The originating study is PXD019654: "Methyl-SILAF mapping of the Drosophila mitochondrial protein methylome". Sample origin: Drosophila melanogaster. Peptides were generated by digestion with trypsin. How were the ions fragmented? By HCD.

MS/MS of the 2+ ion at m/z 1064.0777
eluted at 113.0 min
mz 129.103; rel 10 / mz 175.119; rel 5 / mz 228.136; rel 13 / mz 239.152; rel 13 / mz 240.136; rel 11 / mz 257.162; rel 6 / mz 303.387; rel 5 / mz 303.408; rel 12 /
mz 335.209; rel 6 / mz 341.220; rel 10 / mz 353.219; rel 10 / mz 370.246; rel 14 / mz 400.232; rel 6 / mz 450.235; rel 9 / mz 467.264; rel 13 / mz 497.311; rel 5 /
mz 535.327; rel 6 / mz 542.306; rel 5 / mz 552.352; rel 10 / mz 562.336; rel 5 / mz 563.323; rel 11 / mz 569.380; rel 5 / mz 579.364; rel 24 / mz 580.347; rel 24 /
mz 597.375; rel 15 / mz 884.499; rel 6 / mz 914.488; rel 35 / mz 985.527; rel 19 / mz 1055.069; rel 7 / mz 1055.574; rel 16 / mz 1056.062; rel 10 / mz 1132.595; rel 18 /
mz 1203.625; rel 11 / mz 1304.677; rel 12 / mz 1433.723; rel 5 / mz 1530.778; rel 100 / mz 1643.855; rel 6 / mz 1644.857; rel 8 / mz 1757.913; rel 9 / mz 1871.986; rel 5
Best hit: QKLNLPETAFAPQFAAGPAR
Assignment confidence: confident
Competing matches: -
Mods: none
Elemental formula: C97H151N27O27
Intensity explained: 81%
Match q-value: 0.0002
Protein: GM03767p (mRpL12, Q9VSR5)
Protein's organism: Drosophila melanogaster
Observed mass: 2126.141 Da
Residues the ladder does not order: Q1-K2, P12-F14, G17-A19
Assignments: [(175.119, "y_1"), (228.136, "LN internal"), (239.152, "b_2-H2O"), (240.136, "b_2-NH3"), (257.162, "b_2"), (341.220, "LNL internal"), (353.219, "b_3-NH3"), (370.246, "b_3"), (400.232, "y_4"), (467.264, "b_4-NH3"), (542.306, "y_6"), (569.380, "a_5"), (579.364, "b_5-H2O"), (580.347, "b_5-NH3"), (597.375, "b_5"), (914.488, "y_9"), (985.527, "y_10"), (1055.069, "precursor-H2O++"), (1055.574, "precursor-H2O++ isotope"), (1132.595, "y_11"), (1203.625, "y_12"), (1304.677, "y_13"), (1433.723, "y_14"), (1530.778, "y_15"), (1643.855, "y_16"), (1644.857, "y_16 isotope"), (1757.913, "y_17")]